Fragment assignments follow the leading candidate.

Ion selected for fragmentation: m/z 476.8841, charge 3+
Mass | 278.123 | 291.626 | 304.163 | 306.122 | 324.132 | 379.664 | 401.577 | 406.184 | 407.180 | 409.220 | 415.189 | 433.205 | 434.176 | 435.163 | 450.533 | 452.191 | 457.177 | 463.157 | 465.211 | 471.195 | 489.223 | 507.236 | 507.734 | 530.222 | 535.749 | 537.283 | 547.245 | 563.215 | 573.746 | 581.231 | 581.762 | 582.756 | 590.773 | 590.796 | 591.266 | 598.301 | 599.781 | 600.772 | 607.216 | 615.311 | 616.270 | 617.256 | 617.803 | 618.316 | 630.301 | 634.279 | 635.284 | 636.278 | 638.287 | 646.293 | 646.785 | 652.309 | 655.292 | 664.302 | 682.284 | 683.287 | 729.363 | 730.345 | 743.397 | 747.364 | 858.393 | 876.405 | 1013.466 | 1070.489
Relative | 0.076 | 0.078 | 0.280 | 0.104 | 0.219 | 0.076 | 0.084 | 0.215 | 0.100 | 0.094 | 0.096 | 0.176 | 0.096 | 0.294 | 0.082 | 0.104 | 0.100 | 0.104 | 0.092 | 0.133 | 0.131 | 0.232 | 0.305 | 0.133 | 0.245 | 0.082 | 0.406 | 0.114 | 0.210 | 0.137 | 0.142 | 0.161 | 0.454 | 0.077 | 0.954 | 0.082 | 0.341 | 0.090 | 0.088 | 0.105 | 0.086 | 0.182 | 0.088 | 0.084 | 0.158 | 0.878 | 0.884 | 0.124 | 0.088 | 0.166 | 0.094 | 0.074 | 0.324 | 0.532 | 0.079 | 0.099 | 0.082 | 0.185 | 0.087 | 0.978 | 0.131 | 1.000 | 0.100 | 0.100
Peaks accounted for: y2 = 304.163, y3 = 433.205, y4 = 547.245, y5 = 634.279, y6 = 747.364, y7 = 876.405, y8 = 1013.466, y8++ = 507.236, y9 = 1070.489, y9++ = 535.749, y10++ = 599.781, y11++ = 664.302, b6 = 682.284, y3-H2O = 415.189, y4-NH3 = 530.222, y5-H2O = 616.270, y5-NH3 = 617.256, y6-H2O = 729.363, y6-NH3 = 730.345, y7-H2O = 858.393, y10-H2O++ = 590.773, y10-NH3++ = 591.266, y11-H2O++ = 655.292, GHE-H2O internal = 306.122, GHE internal = 324.132, EQGH internal = 452.191
Proposed sequence: TEQGHELSNEER
Estimated probability: 99%
Modifications: none
Formula: C56H89N19O25
Intensity explained: 61%
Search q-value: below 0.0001
Protein's organism: Homo sapiens
Specificity: one end was not made by the enzyme

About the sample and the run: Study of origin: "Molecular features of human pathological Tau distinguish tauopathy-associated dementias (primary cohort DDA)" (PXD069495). The sample was taken from Homo sapiens. Sample details: material: cerebral cortex; clinical group: Alzheimer disease; extract: sarkosyl-insoluble fraction. Digestion protease: trypsin. Instrument of acquisition: timsTOF Pro.